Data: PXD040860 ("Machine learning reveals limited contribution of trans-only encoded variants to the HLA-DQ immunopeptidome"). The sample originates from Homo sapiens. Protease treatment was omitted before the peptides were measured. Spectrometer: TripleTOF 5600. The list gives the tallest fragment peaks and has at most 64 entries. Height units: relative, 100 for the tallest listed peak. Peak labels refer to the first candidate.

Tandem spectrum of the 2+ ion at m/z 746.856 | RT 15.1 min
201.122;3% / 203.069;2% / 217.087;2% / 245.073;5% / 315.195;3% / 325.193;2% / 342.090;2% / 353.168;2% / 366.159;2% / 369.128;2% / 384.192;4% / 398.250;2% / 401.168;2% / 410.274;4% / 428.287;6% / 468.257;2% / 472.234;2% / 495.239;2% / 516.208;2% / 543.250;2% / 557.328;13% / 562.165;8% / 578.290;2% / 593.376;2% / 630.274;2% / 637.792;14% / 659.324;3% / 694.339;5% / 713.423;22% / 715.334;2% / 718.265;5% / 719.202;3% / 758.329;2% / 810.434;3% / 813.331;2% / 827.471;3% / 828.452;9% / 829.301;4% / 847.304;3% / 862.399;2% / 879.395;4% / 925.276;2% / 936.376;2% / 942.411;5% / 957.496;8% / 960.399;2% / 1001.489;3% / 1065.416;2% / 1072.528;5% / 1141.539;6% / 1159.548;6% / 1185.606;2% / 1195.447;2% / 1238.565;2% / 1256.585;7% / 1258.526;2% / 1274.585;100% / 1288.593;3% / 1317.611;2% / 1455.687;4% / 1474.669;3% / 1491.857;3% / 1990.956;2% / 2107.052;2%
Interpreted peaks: y9 936.376, y10 +E 1065.416, b3 +KSV 315.195, b4 +I 428.287, b5 +E 557.328, b7 +GV 713.423, b8 +D 828.452, b9 +E 957.496, b10 +D 1072.528, b11 +S 1159.548, b12 +D 1274.585, b12(2+) 637.792, b13(2+) +I 694.339, y2-H2O 201.122, b4-H2O 410.274, b8-H2O 810.434, b11-H2O 1141.539, b12-H2O 1256.585, DS internal 203.069, DE internal 245.073, EGVD internal 401.168
Ranked matches:
1) KSVIEGVDEDSDIS (secure)
Modified residues: none
Formula: C61H101N15O28
Share of listed intensity explained: 67%
Backbone bonds with an ion: 10 of 13
From protein: Lysosomal cobalamin transport escort protein LMBD1 (LMBRD1, Q9NUN5)
Species: Homo sapiens
Observed mass: 1491.697 Da
Order not fixed by the main ion series: K1-V3, G6-V7